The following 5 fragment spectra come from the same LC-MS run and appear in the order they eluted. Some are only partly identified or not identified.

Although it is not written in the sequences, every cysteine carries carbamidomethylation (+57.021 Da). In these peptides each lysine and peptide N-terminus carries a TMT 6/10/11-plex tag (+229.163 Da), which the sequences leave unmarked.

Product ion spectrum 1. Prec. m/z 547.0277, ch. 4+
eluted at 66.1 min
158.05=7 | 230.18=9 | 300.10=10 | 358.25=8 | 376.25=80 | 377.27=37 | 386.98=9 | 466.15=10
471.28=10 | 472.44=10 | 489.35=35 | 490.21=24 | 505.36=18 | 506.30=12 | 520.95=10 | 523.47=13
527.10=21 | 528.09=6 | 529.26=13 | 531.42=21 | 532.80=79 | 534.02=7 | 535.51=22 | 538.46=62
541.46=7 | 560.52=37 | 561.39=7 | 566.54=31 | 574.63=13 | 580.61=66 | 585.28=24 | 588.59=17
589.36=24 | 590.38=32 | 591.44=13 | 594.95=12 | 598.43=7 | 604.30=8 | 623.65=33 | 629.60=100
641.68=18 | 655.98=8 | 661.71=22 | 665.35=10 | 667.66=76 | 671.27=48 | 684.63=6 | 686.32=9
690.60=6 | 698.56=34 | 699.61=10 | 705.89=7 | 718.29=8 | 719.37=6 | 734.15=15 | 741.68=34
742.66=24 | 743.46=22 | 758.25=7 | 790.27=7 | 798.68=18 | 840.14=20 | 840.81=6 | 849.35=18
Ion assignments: -
Matches: no confident match

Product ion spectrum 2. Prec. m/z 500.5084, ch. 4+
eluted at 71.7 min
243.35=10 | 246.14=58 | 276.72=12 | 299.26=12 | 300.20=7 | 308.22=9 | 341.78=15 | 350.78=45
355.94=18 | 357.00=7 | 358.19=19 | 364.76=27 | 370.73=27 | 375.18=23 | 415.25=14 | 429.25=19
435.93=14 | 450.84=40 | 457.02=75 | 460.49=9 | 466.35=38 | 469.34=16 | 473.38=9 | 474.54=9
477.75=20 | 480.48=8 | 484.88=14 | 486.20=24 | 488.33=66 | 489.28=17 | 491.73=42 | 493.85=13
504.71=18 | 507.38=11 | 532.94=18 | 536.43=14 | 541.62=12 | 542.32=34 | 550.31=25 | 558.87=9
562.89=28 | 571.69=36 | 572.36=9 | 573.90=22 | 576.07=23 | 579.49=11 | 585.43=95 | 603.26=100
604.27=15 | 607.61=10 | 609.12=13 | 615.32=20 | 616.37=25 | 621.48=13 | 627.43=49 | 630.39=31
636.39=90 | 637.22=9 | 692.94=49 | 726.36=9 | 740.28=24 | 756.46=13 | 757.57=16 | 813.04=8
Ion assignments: -
Matches: no confident match

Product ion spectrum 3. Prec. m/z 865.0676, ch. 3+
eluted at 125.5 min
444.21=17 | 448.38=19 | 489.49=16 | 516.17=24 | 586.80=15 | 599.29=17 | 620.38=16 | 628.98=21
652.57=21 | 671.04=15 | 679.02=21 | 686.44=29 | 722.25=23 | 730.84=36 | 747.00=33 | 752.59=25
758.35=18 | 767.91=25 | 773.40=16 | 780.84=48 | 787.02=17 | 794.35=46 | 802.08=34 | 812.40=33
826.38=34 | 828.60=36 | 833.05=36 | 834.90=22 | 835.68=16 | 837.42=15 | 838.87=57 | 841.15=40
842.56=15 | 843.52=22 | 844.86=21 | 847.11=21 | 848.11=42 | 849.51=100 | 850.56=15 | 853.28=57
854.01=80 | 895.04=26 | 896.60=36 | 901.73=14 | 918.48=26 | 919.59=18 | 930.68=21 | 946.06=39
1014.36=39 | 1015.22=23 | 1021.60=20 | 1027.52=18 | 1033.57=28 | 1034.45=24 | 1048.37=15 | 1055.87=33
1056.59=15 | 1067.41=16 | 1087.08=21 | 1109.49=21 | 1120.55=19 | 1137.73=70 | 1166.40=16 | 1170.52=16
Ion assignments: -
Matches: unknown

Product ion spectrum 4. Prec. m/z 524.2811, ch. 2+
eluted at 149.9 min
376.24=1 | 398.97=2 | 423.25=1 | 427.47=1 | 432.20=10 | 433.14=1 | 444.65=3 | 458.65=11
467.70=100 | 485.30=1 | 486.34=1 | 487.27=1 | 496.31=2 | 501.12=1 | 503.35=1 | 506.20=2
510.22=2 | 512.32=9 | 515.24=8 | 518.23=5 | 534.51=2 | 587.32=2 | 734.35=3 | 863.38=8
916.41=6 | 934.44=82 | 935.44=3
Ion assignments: -
Matches: unidentified

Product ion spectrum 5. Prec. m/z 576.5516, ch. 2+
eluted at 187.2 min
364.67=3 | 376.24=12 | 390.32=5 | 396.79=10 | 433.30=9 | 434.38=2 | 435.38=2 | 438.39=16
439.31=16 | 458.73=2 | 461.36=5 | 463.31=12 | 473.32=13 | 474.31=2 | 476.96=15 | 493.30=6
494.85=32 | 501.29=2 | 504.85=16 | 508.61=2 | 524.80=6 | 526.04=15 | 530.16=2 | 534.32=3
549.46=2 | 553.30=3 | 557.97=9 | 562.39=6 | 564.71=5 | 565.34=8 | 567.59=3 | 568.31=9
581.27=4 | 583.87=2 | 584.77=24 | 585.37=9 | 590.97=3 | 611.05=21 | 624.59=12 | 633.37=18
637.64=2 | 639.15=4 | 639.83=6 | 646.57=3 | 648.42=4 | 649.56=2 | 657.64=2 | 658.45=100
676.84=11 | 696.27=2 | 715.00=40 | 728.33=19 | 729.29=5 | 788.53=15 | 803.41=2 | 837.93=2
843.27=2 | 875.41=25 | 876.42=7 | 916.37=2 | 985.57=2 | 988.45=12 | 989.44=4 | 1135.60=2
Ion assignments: -
Matches: not identified

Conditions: The sample originates from Homo sapiens. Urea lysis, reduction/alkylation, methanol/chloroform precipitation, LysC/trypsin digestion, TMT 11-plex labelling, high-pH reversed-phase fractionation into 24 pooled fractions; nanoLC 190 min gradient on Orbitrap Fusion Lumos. Sample conditions: run type: fraction series; strain: Jurkat; material: cells; health: T-cell acute lymphoblastic leukemia cell line; time: 4 hours; tmt channels: vehicle (DMSO) x3, ALV1 1 µM, ALV2 1 µM; fraction: 6. Protease: trypsin. Note that the data were acquired on Orbitrap Fusion Lumos with CID fragmentation. The fragment scans are low resolution (about ±0.5 m/z).